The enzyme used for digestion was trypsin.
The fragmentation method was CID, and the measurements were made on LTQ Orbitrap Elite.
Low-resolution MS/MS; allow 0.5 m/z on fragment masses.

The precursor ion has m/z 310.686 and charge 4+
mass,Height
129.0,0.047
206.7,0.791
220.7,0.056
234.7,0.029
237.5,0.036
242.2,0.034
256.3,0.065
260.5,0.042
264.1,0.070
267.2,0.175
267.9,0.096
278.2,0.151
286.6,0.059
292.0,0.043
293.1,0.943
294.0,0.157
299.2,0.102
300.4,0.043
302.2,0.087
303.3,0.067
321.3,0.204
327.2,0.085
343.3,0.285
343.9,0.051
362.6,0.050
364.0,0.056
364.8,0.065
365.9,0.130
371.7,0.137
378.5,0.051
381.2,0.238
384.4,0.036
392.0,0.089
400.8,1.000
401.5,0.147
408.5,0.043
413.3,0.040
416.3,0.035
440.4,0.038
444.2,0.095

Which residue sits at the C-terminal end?
Residue: arginine (R).

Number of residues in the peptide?
11 residues long.

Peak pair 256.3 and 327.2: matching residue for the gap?
The gap is 70.9, which matches alanine (A), residue mass 71.0.

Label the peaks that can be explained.
- b2, 256.3
- a3, 299.2
- b3, 327.2
- y6++, 343.3
- y10+++, 381.2
- y7++, 400.8
- b4, 440.4
- y4, 444.2

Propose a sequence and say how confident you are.
#1 VRALDLKPGDR: 0.99

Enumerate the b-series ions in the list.
b2, b3 and b4.

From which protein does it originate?
Co-chaperonin GroES (groES, A0A1E7YR33), residues 54 to 64.